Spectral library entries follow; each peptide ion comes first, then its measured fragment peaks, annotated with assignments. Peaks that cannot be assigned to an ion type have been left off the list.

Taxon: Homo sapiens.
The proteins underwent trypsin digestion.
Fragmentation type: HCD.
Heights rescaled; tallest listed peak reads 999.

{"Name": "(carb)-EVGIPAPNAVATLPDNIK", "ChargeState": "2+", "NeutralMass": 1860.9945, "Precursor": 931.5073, "ms2": [[329.15, 999, "b(3)"], [1420.78, 916, "y(14)"], [586.32, 313, "y(5)"], [272.12, 280, "b(2)"], [1252.69, 254, "y(12)"], [626.85, 224, "y(12)(2+)"], [871.48, 192, "y(8)"], [173.06, 174, "b(1)"], [442.23, 168, "b(4)"], [283.14, 142, "int. APN"], [800.44, 132, "y(7)"], [711.40, 121, "y(14)(2+) 13C"], [710.90, 115, "y(14)(2+)"], [451.23, 52, "int. PAPNA"], [970.56, 52, "y(9)"], [382.21, 43, "int. PNAV"], [1235.65, 38, "y(12)-NH3"], [327.13, 35, "int. PDN"], [550.30, 34, "int. PAPNAV"], [212.10, 33, "int. PN"], [215.14, 32, "int. TL"], [699.40, 30, "y(6)"]]}
Certainty: confident, 99%

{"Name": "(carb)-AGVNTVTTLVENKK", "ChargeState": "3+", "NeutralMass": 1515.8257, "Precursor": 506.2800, "ms2": [[129.10, 999, "y(1)-H2O"], [932.54, 429, "y(8)"], [115.05, 284, "b(1)"], [617.36, 245, "y(5)"], [172.07, 194, "b(2)"], [243.15, 193, "a(3)"], [147.11, 177, "y(1)"], [730.45, 170, "y(6)"], [831.48, 159, "y(7)"], [297.15, 150, "int. VNT-H2O"], [130.09, 89, "y(1)-NH3"], [271.14, 77, "b(3)"], [1031.60, 68, "y(9)"], [372.19, 59, "int. ENK"], [614.84, 58, "y(11)-H2O(2+)"], [315.16, 55, "int. VNT"], [389.25, 52, "y(3)"], [500.29, 51, "y(4)-H2O"]]}
Certainty: confident, 99%